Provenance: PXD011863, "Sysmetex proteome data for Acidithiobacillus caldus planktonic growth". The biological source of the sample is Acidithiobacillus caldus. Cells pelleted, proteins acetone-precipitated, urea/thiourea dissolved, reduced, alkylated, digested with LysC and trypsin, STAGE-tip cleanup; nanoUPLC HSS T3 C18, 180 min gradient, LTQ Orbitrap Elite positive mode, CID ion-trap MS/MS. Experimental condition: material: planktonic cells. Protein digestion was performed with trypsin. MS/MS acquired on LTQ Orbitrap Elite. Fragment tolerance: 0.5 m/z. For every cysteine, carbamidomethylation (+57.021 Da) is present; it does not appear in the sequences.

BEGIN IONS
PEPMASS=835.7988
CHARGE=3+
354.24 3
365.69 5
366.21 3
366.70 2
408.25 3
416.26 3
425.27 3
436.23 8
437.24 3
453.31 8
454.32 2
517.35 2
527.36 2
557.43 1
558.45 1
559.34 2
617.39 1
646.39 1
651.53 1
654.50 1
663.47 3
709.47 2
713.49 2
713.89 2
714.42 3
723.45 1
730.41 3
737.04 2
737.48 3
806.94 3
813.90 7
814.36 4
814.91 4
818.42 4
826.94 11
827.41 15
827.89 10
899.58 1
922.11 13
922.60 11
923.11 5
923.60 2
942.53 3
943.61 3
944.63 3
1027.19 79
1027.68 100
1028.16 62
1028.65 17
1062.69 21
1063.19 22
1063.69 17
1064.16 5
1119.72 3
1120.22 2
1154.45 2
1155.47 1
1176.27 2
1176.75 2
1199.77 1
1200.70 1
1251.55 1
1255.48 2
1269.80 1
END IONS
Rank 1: GPNIAPLPEGSPPPERIEGPVLIR
Reliability: good
Also possible: -
Modifications: none | Calculated mass: 2504.3751 Da | Precursor mass error: -0.2 ppm | Taxon: Acidithiobacillus caldus | Observed mass: 2504.375 Da
What each peak is:
- 354.24: a4
- 425.27: a5
- 436.23: b5-NH3
- 437.24: b5-NH3 M+1
- 453.31: b5
- 454.32: b5 M+1
- 663.47: b7
- 737.04: y13 2+
- 922.11: y17 2+
- 1027.19: y19 2+
- 1062.69: y20 2+